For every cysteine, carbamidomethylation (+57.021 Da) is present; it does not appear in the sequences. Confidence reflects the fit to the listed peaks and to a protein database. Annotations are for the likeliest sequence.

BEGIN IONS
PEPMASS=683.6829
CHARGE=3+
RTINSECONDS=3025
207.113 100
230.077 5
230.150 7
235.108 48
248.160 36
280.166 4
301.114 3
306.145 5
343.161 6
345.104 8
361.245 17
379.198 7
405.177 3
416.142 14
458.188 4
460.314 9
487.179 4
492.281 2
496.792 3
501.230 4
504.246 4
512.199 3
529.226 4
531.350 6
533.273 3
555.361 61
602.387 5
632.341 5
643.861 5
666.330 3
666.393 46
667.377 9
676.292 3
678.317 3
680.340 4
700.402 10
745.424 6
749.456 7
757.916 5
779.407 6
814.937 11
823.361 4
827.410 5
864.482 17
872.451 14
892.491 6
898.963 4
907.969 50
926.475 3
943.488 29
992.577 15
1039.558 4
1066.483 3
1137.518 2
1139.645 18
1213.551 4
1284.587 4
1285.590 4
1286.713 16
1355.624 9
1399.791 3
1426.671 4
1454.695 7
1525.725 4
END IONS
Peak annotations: 248.160: y2; 361.245: y3; 460.314: y4; 531.350: y5; 602.387: y6; 749.456: y7; 864.482: y8; 992.577: y9; 496.792: y9++; 1139.645: y10; 1286.713: y11; 643.861: y11++; 1399.791: y12; 700.402: y12++; 757.916: y13++; 814.937: y14++; 872.451: y15++; 907.969: y16++; 943.488: y17++; 235.108: b2; 306.145: b3; 230.150: y2-H2O; 898.963: y16-H2O++; 207.113: a2; 230.077: int DN; 301.114: int ADN; 343.161: int NDL; 345.104: int DND; 405.177: int DFAA; 416.142: int ADND; 458.188: int DNDL
Likeliest peptide: YAADNDLFFKDFAAVITK
Assignment confidence: firm, 99%
Modified residues: none | Chemical formula: C97H141N21O28 | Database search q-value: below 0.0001 | Organism: Chaetomium thermophilum | Neutral mass: 2048.027 Da

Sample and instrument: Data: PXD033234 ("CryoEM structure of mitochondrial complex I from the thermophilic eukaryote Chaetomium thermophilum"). The sample was obtained from Thermochaetoides thermophila. Experimental condition: material: purified mitochondrial complex I. Enzyme: trypsin. MS2 spectra: HCD, acquired on Orbitrap Fusion Lumos.